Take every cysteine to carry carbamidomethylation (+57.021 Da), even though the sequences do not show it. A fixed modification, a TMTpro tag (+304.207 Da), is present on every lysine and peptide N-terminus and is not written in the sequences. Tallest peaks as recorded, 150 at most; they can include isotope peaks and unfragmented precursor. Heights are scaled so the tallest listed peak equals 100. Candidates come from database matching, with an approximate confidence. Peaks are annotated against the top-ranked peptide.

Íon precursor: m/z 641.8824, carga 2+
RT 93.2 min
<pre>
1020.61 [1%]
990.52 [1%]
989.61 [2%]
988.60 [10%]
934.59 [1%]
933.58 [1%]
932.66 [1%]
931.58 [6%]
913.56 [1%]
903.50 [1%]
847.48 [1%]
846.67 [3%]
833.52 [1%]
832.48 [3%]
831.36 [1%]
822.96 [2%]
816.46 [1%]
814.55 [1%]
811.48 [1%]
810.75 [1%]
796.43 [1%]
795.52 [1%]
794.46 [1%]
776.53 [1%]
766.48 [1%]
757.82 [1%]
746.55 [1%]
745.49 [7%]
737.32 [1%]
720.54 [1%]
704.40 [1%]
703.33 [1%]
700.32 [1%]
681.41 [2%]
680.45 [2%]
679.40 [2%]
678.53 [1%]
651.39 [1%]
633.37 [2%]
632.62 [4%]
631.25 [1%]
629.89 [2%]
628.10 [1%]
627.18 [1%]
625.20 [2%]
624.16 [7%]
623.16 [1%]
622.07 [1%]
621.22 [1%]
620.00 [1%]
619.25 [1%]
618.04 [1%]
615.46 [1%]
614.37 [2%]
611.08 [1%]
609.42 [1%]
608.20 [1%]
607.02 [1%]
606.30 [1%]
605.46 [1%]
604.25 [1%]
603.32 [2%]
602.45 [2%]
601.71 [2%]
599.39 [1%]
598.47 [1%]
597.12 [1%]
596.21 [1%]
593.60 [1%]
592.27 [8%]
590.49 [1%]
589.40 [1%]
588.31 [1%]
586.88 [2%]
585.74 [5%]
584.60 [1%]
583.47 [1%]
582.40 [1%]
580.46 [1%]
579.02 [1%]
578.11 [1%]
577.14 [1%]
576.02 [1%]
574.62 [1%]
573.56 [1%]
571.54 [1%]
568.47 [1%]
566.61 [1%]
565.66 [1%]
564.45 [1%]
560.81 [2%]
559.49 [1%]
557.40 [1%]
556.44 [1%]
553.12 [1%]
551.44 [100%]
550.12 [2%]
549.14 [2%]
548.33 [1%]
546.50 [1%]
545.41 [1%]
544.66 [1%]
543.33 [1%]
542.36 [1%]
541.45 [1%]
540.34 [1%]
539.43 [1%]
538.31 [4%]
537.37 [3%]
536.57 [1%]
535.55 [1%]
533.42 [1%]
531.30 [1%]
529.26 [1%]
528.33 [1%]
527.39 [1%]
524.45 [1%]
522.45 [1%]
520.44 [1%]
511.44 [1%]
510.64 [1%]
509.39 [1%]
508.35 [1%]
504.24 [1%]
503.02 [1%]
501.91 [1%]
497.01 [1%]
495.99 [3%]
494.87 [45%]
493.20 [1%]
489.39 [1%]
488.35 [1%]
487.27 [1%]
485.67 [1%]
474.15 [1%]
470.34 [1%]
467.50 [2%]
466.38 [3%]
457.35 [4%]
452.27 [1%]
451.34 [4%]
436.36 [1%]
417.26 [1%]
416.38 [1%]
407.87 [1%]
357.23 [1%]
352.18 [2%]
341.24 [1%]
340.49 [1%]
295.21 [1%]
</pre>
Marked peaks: 451.34 y4 | 538.31 y5 +S | 745.49 b4 | 832.48 b5 +S | 931.58 b6 +V | 988.60 b7 +G | 614.37 b3-H2O | 452.27 y4 13C | 539.43 y5 13C | 615.46 b3-H2O 13C | 746.55 b4 13C | 833.52 b5 13C | 932.66 b6 13C | 989.61 b7 13C
Peptide call: DIVISVGIY
Probability correct: 0.80
Neutral mass: 1281.750 Da

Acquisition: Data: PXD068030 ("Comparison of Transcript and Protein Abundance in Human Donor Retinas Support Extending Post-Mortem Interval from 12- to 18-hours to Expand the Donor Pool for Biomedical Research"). Sampled organism(s): Homo sapiens. Conditions of this sample: material: retina (macular punch inferior to fovea); mixed in multiplex: post-mortem interval 12 h and 18 h, 7 donors; fraction: high pH fraction 26% acetonitrile. Cleavage enzyme: trypsin. Instrument = Orbitrap Eclipse; fragmentation = CID. Fragment tolerance: 0.5 m/z.